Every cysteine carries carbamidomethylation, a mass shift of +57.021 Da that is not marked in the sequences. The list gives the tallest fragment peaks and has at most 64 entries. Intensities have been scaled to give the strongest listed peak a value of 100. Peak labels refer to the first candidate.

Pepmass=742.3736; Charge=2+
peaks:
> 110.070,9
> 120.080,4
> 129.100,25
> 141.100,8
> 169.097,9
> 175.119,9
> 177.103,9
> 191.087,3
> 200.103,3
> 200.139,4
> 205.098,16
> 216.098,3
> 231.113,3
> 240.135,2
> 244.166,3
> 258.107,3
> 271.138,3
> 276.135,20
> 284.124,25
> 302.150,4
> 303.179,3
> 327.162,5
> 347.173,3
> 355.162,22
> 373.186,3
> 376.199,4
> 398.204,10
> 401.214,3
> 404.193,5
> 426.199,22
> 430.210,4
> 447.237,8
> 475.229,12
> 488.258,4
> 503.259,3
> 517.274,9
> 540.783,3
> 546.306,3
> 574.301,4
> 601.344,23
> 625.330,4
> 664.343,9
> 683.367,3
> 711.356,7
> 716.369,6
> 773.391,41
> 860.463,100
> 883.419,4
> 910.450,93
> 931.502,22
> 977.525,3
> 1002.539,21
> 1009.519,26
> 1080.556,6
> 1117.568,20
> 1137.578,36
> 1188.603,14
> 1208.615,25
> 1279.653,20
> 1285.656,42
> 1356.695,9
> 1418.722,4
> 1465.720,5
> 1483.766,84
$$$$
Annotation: 910.450 = y9, 773.391 = y8, 1137.578 = y12, 1009.519 = y10, 1208.615 = y13, 601.344 = y6, 276.135 = b3, 1279.653 = y14, 205.098 = b2, 475.229 = b6, 110.070 = imm. H, 177.103 = a2, 175.119 = y1, 447.237 = a6, 711.356 = b8, 716.369 = y7, 1080.556 = y11, 404.193 = b5, 376.199 = a5, 488.258 = y5, 120.080 = imm. F, 574.301 = b7, 683.367 = a8, 200.103 = int AAG, 540.783 = y11^2+, 347.173 = b4, 546.306 = a7, 303.179 = y3
Ranked matches:
  GFAAGAVHGDLGQGAR 0.99
Mods: none; Formula: C63H98N22O20; Precursor mass error: -0.1 ppm; Organism: Streptomyces rimosus; Observed mass: 1482.733 Da; Stretches of unproven order: G1-F2, G12-Q13, G14-A15

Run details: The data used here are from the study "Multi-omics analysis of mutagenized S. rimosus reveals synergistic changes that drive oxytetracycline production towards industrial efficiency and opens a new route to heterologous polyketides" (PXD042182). The sample under study is from Streptomyces rimosus subsp. rimosus. Sample conditions: material: cells. Digestion enzyme: trypsin. MS used: Q Exactive HF. Fragments with a clear isotope pattern were recalculated as singly charged ions.